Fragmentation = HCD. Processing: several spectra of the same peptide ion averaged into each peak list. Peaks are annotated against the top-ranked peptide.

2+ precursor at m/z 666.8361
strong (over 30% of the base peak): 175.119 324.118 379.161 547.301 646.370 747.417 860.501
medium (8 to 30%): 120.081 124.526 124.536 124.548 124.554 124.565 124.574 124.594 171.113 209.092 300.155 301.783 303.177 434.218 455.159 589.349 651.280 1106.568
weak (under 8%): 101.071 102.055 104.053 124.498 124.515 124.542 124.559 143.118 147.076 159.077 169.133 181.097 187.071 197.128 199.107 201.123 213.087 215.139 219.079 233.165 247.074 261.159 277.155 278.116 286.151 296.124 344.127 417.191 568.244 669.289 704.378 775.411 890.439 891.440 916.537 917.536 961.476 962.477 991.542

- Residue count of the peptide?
  Length: 11 residues.

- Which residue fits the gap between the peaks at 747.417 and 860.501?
  They sit 113.084 apart, and that matches leucine or isoleucine (L/I) (residue mass 113.084).

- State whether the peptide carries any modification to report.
  None.

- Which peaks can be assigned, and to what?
  m/z 175.119: y1+ +R
m/z 303.177: y2+ +Q
m/z 434.218: y3+ +M
m/z 547.301: y4+ +I
m/z 646.370: y5+ +V
m/z 747.417: y6+ +T
m/z 860.501: y7+ +L
m/z 991.542: y8+ +M
m/z 1106.568: y9+ +D
m/z 286.151: y2-NH3+
m/z 417.191: y3-NH3+
m/z 209.092: b2-H2O+
m/z 324.118: b3-H2O+
m/z 455.159: b4-H2O+
m/z 568.244: b5-H2O+
m/z 669.289: b6-H2O+
m/z 102.055: a1+
m/z 199.107: a2+
m/z 197.128: int. LT-H2O
m/z 201.123: int. TV
m/z 213.087: int. PD
m/z 215.139: int. LT
m/z 219.079: int. DM-CO
m/z 247.074: int. DM
m/z 344.127: int. PDM
m/z 101.071: immonium Q
m/z 104.053: immonium M

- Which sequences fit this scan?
  EPDMLTVIMQR
Confidence: firm

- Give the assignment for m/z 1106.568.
  m/z 1106.568 is identified as y9+, representing the last 9 residues (DMLTVIMQR), charge 1+.